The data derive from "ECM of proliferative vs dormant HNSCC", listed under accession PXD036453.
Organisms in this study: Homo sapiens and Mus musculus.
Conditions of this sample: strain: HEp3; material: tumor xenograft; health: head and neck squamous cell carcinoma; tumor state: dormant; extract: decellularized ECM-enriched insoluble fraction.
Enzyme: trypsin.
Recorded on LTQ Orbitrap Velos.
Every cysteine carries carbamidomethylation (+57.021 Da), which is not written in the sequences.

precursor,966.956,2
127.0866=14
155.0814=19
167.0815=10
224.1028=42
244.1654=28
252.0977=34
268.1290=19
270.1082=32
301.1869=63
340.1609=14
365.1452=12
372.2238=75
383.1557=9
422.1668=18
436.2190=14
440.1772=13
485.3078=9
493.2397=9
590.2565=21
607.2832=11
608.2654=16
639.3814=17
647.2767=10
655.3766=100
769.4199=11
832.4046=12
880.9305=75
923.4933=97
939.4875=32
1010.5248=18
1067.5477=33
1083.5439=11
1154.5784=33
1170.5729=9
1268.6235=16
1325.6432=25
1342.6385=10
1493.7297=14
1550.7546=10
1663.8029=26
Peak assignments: 127.0866 is internal GP-CO, 155.0814 is internal GP, 244.1654 is y2, 252.0977 is b3-H2O, 268.1290 is internal GPP(+15.99), 270.1082 is b3, 301.1869 is y3, 340.1609 is internal PAGN, 365.1452 is b4-H2O, 372.2238 is y4, 383.1557 is b4, 422.1668 is b5-H2O, 436.2190 is internal PP(+15.99)GPA, 440.1772 is b5, 485.3078 is y5, 493.2397 is internal PP(+15.99)GPAG, 590.2565 is b7-H2O, 608.2654 is b7, 647.2767 is b8-H2O, 655.3766 is y7, 769.4199 is y8, 832.4046 is y19++, 880.9305 is y20++, 923.4933 is y10, 1010.5248 is y11, 1067.5477 is y12, 1154.5784 is y13, 1268.6235 is y14, 1325.6432 is y15, 1493.7297 is y17, 1550.7546 is y18, 1663.8029 is y19
Peptide: DGPP(+15.99)GPAGNSGSPGNP(+15.99)GIAGPK (prob. 0.75)
Observed mass: 1931.897 Da